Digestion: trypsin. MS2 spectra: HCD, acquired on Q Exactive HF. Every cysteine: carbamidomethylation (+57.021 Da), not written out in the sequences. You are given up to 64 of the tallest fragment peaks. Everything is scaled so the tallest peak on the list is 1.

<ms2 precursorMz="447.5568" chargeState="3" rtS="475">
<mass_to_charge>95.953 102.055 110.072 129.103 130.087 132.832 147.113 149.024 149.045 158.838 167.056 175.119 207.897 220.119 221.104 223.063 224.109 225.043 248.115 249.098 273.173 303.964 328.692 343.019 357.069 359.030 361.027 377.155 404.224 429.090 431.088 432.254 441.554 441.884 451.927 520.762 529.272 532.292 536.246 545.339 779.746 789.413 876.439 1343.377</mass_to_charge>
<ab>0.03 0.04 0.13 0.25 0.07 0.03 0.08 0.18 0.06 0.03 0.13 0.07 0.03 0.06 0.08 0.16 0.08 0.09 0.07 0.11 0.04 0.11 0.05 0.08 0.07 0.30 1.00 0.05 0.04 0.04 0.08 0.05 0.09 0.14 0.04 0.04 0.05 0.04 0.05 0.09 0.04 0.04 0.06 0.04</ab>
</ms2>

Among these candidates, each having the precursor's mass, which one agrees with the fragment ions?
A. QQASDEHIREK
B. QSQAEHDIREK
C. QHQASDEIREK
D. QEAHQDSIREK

Option C. Matched b and y ions stand at 4 for A, 4 for B, 6 for C and 4 for D.

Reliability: confident
Fragment ions: imm. E = 102.055, imm. H = 110.072, y_1-18 = 129.103, y_1-17 = 130.087, y_1 = 147.113, b_4-18^2+ = 224.109, b_2-18 = 248.115, b_2-17 = 249.098, y_4^2+ = 273.173, y_5-18^2+ = 328.692, b_3-17 = 377.155, y_3 = 432.254, precursor-18^3+ = 441.554, precursor-17^3+ = 441.884, y_4 = 545.339, y_6 = 789.413, y_7 = 876.439